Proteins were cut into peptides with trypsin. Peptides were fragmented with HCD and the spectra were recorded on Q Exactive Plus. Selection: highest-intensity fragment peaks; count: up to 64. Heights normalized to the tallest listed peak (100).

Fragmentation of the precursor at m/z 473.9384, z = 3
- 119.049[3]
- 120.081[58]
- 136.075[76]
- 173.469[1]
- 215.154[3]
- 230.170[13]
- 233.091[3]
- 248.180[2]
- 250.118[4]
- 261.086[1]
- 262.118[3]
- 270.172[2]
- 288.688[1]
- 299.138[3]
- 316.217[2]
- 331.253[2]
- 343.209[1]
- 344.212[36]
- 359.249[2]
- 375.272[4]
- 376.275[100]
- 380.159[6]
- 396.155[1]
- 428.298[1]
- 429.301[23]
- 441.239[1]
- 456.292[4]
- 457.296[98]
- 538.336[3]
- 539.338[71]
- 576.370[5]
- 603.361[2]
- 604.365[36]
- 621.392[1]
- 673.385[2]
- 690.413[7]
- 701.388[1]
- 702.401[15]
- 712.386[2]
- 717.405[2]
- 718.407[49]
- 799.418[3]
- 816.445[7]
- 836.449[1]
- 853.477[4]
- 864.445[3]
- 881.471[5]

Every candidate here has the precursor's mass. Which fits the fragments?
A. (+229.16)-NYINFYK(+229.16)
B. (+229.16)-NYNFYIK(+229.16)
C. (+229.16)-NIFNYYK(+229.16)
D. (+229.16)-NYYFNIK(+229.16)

Candidate C. The b and y ion matches total 5 for A, 2 for B, 10 for C and 2 for D.

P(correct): 99%
Peak assignments: [(120.081, "F immonium"), (136.075, "Y immonium"), (230.170, "intact tag"), (262.118, "int. FN"), (270.172, "y2++"), (316.217, "a1"), (344.212, "b1"), (359.249, "y1-NH3"), (376.275, "y1"), (429.301, "a2"), (457.296, "b2"), (539.338, "y2"), (576.370, "a3"), (604.365, "b3"), (690.413, "a4"), (702.401, "y3"), (718.407, "b4"), (799.418, "y4-NH3"), (816.445, "y4"), (853.477, "a5"), (864.445, "b5-NH3"), (881.471, "b5")]